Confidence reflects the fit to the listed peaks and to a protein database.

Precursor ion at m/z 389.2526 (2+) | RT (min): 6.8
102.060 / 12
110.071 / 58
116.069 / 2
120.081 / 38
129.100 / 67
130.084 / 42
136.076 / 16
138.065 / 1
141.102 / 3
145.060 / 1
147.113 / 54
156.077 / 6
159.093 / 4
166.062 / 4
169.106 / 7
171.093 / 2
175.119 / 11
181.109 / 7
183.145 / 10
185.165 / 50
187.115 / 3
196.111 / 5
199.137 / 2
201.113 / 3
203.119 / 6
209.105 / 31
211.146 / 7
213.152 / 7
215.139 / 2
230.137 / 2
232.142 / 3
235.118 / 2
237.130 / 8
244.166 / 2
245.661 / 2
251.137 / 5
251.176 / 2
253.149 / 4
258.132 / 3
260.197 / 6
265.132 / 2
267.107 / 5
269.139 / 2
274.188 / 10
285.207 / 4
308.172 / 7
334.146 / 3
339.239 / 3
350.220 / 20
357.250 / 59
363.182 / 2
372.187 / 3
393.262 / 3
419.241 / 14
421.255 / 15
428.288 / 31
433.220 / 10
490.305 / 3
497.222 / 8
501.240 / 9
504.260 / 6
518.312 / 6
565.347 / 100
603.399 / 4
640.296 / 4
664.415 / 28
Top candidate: VHIAPLK - 0.45; else VHLAPLK - 0.45
Mass alone cannot separate the I and L versions.
Measured neutral mass: 776.491 Da
Interpreted peaks for the first candidate: {"110.071": "imm. H", "130.084": "y1-NH3", "147.113": "y1", "260.197": "y2", "339.239": "y3-H2O", "350.220": "b3", "357.250": "y3", "393.262": "a4", "419.241": "internal-HIAP", "421.255": "b4", "428.288": "y4", "518.312": "b5"}

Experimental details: Peptides were generated by digestion with trypsin.